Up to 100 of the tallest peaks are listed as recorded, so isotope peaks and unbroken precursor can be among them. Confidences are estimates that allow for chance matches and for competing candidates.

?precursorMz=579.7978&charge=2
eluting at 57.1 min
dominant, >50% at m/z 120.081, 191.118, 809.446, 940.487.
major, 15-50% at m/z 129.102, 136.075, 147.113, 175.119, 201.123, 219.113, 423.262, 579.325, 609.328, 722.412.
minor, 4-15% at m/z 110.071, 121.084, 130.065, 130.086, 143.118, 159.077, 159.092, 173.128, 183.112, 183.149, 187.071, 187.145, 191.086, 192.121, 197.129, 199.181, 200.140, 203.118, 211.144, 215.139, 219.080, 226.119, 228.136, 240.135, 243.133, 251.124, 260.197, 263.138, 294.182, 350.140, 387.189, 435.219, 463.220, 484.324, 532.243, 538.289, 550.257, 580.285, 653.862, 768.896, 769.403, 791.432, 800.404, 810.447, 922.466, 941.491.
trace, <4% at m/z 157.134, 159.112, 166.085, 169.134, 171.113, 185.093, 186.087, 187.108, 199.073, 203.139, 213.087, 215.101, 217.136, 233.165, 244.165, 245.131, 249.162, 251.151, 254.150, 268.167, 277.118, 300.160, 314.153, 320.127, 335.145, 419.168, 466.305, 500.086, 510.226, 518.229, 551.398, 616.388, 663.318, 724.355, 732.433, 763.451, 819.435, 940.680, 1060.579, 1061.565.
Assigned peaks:
y1 +K	147.11
y2 +L	260.20
y3 +Y	423.26
y4 +D	538.29
y5 +A	609.33
y6 +L	722.41
y7 +S	809.45
y8 +M	940.49
b2 +AF	219.11
y1-H2O	129.10
y1-NH3	130.09
y7-H2O	791.43
y8-H2O	922.47
a2	191.12
internal AD-CO	159.08
internal SL-CO	173.13
internal SL-H2O	183.11
internal AD	187.07
internal MS-CO	191.09
internal SL	201.12
internal MS	219.08
internal SLAD	387.19
internal LADY	463.22
imm. F	120.08
imm. Y	136.08
imm. F iso1	121.08
a2 iso1	192.12
y7 iso1	810.45
y8 iso1	941.49
Hits:
- AFMSLADYLK: 0.99
Modifications: none | Molecular formula: C54H83N11O15S | Calculated monoisotopic mass: 1157.5791 Da | Bond coverage: 8 of 9 | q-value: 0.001 | Order taken from the database: A1-F2

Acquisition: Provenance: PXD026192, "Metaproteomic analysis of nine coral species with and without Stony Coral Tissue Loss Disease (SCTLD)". Experimental condition: organism: Dichocoenia stokesii; material: coral nubbin (tissue with skeleton). Digestion enzyme: trypsin. Which instrument? Orbitrap Fusion Lumos.